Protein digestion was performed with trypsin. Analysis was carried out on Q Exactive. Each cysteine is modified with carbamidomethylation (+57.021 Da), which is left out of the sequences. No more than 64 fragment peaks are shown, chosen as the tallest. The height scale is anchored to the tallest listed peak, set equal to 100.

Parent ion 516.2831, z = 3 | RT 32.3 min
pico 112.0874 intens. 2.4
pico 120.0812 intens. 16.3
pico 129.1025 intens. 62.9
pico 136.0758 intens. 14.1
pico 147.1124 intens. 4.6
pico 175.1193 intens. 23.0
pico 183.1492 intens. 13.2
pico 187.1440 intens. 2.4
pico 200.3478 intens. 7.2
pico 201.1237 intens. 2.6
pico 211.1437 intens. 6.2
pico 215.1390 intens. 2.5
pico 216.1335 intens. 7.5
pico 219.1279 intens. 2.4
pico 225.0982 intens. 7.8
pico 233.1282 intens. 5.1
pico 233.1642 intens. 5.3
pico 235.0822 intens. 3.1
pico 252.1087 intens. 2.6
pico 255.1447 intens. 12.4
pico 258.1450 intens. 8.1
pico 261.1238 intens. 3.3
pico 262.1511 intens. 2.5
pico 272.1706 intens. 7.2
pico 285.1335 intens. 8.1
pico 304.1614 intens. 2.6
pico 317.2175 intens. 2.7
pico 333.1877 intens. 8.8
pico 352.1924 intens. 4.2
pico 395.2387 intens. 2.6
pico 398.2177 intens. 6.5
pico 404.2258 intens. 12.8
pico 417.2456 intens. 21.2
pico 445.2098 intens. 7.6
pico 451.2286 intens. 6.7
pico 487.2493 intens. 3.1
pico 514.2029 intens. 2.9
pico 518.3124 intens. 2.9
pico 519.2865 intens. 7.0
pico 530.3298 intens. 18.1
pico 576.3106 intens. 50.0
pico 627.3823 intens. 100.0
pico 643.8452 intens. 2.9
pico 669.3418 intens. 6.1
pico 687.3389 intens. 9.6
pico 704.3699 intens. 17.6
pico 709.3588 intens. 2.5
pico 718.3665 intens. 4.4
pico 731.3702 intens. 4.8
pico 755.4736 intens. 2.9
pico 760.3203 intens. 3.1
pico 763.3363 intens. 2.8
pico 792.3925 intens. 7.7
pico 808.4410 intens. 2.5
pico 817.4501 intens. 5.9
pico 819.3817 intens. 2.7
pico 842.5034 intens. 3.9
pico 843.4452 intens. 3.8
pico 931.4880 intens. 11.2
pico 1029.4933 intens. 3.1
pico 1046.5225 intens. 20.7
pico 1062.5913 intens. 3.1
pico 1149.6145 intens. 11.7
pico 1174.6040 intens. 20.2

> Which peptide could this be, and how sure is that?
IFHSGYSKPIIER (secure)

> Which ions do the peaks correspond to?
ion	m/z
Imm-R-NH3	112.0874
Imm-F	120.0812
Imm-Y	136.0758
y(1)	175.1193
a(2)	233.1642
y(2)	304.1614
b(3)	398.2177
y(3)	417.2456
y(4)	530.3298
y(5)	627.3823
y(11)^2+	643.8452
y(6)	755.4736
y(7)	842.5034
y(9)	1062.5913
y(10)	1149.6145

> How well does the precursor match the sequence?
With a calculated m/z of 516.2841, the error comes to -1.9 ppm.